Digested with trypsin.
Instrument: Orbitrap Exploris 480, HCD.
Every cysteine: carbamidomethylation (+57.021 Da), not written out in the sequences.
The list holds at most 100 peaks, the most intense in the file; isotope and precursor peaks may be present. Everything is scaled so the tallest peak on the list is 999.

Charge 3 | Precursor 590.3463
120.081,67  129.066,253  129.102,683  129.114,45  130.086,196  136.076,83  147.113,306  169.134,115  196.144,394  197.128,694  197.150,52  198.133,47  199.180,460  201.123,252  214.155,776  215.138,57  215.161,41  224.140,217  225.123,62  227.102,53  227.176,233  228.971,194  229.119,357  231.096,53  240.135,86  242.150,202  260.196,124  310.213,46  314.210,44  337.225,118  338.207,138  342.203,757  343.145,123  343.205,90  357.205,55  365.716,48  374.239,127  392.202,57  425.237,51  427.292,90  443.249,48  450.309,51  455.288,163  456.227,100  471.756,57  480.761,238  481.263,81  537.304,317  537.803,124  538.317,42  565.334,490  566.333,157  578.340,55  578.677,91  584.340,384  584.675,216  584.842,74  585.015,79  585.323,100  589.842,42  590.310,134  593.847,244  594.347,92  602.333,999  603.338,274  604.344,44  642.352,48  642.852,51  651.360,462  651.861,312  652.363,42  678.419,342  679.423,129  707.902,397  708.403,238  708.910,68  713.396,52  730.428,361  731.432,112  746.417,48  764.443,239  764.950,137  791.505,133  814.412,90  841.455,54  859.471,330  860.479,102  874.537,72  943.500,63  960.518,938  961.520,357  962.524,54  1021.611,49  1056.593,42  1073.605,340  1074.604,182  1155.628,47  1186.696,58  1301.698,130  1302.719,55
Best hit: QILLDLLTEKPMNLK
Confidence: confident
Other possibilities: n/a
Calculated monoisotopic mass: 1768.0168 Da; Precursor error: +0.1 ppm; Share of listed intensity explained: 86%; Order taken from the database: Q1-I2, P11-M12
What each peak is: y1-H2O = 129.10 | y1-NH3 = 130.09 | y1 = 147.11 | internal LT-H2O = 197.13 | internal LT-H2O 13C = 198.13 | internal IL-CO = 199.18 | internal LD-CO = 201.12 | a2 = 214.16 | internal LT = 215.14 | a2 13C = 215.16 | b2-H2O = 224.14 | b2-NH3 = 225.12 | internal IL = 227.18 | internal LD = 229.12 | internal TE = 231.10 | b2 = 242.15 | y2 = 260.20 | b3-H2O = 337.23 | b3-NH3 = 338.21 | internal LLD = 342.20 | internal PMN = 343.15 | internal LLD 13C = 343.21 | y6-NH3++ = 357.21 | y6++ = 365.72 | y3 = 374.24 | internal DLLT = 443.25 | b4-H2O = 450.31 | internal ILLD = 455.29 | internal PMNL = 456.23 | y8-H2O++ = 471.76 | y8++ = 480.76 | y8++ 13C = 481.26 | y9++ = 537.30 | y9++ 13C = 537.80 | b5-H2O = 565.33 | b5-H2O 13C = 566.33 | precursor-H2O+++ = 584.34 | precursor-H2O+++ 13C = 584.68 | precursor-H2O+++ 13C2 = 585.02 | y10++ = 593.85 | y10++ 13C = 594.35 | y5 = 602.33 | y5 13C = 603.34 | y5 13C2 = 604.34 | y11-H2O++ = 642.35 | y11-NH3++ = 642.85 | y11++ = 651.36 | y11++ 13C = 651.86 | y11++ 13C2 = 652.36 | b6-H2O = 678.42 | b6-H2O 13C = 679.42 | y12++ = 707.90 | y12++ 13C = 708.40 | y12++ 13C2 = 708.91 | y6-NH3 = 713.40 | y6 = 730.43 | y6 13C = 731.43 | b13-H2O++ = 746.42 | y13++ = 764.44 | y13++ 13C = 764.95 | b7-H2O = 791.51 | y7-H2O = 841.46 | y7 = 859.47 | y7 13C = 860.48 | y8-NH3 = 943.50 | y8 = 960.52 | y8 13C = 961.52 | y8 13C2 = 962.52 | y9 = 1073.61 | y9 13C = 1074.60 | y10 = 1186.70